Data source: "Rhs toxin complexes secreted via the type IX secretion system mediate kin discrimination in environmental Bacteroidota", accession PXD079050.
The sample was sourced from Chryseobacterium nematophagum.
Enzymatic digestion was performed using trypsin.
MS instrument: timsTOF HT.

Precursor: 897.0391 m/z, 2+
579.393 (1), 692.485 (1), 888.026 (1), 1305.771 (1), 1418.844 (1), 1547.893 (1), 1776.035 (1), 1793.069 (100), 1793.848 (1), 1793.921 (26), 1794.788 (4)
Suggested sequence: RLPLVLGIGGNNTLEVK (high)
PTMs: none
Chemical formula: C80H141N23O23
Theoretical neutral mass: 1792.0571 Da
Precursor error: +3.7 ppm
Matched intensity: 77%
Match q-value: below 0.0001
From protein: 4-hydroxy-tetrahydrodipicolinate synthase (dapA, A0A3M7LAL7)
Observed mass: 1792.064 Da
Peak annotations:
579.393,b5
692.485,b6
1305.771,b13
1418.844,b14
1547.893,b15
888.026,prec-H2O^2
1793.069,prec